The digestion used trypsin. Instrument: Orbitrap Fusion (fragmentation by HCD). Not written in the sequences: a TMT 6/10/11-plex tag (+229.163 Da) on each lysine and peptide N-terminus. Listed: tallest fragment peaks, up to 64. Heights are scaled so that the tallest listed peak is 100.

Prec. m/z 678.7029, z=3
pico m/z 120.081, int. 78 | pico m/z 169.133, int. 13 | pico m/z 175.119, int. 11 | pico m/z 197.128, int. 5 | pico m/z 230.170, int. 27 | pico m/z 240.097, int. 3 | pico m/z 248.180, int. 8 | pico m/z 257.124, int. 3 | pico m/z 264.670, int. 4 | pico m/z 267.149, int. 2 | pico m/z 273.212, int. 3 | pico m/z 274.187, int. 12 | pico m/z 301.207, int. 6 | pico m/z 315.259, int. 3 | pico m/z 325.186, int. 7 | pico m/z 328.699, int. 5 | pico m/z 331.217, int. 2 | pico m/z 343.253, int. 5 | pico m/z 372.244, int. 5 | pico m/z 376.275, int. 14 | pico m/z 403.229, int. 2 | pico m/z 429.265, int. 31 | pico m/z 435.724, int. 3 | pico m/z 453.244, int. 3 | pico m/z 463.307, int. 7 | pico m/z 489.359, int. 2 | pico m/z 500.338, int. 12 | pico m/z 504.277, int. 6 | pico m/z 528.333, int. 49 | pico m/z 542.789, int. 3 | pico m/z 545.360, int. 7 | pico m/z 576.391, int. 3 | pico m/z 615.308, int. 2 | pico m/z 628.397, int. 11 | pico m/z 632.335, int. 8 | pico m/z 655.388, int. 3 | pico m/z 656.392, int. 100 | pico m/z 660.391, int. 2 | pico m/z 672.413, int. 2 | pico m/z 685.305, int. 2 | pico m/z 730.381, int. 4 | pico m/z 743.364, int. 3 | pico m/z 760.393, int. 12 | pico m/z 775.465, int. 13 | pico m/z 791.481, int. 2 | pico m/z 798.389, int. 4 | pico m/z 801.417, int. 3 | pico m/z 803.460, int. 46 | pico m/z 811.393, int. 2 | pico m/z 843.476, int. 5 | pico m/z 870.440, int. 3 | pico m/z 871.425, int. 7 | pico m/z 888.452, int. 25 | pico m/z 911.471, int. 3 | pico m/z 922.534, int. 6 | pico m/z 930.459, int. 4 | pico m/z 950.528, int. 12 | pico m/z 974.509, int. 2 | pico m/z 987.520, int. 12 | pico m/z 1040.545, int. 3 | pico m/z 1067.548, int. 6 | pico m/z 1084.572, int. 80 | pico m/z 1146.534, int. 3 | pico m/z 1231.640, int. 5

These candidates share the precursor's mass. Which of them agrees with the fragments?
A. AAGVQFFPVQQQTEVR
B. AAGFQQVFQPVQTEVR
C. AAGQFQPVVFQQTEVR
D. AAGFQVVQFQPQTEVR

A: AAGVQFFPVQQQTEVR.

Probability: 0.99
Interpreted peaks:
120.08	immonium F
169.13	int. PV-CO
175.12	y1
197.13	int. PV
230.17	intact tag
257.12	int. QQ
273.21	a1
274.19	y2
301.21	b1
325.19	int. PVQ
372.24	b2
403.23	y3
429.27	b3
435.72	y7-H2O²⁺
453.24	int. PVQQ
500.34	a4
504.28	y4
528.33	b4
542.79	y9²⁺
615.31	y5-NH3
628.40	a5
632.34	y5
656.39	b5
743.36	y6-NH3
760.39	y6
775.47	a6
803.46	b6
870.44	y7-H2O
871.43	y7-NH3
888.45	y7
922.53	a7
950.53	b7
987.52	y8
1067.55	y9-NH3
1084.57	y9
1231.64	y10